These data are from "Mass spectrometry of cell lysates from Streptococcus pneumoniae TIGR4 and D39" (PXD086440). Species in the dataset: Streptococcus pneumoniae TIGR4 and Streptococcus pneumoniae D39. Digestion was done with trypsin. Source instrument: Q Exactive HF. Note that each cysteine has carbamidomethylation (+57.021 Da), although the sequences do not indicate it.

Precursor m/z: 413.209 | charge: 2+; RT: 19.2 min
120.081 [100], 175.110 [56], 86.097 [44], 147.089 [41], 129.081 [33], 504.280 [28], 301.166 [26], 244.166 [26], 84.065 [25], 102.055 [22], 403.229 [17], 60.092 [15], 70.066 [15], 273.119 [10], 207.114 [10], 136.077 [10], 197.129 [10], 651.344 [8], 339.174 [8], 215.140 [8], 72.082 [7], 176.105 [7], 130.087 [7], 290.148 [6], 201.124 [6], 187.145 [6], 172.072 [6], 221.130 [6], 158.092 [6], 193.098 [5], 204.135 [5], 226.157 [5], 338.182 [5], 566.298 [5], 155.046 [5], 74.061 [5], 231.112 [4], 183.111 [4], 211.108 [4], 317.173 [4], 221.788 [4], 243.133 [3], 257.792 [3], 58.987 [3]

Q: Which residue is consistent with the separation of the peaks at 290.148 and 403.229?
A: Measured gap 113.081 versus residue mass 113.084: a match to leucine or isoleucine (L/I).

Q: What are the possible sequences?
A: SSFTIDR (0.98)

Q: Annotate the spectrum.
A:
120.081: imm F
86.097: imm L/I
504.280: y4
403.229: y3
273.119: y2-NH3
651.344: y5
290.148: y2
158.092: y1-NH3
74.061: imm T
317.173: y5-H2O++

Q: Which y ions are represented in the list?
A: y2, y3, y4 and y5.

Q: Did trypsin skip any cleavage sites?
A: No missed sites.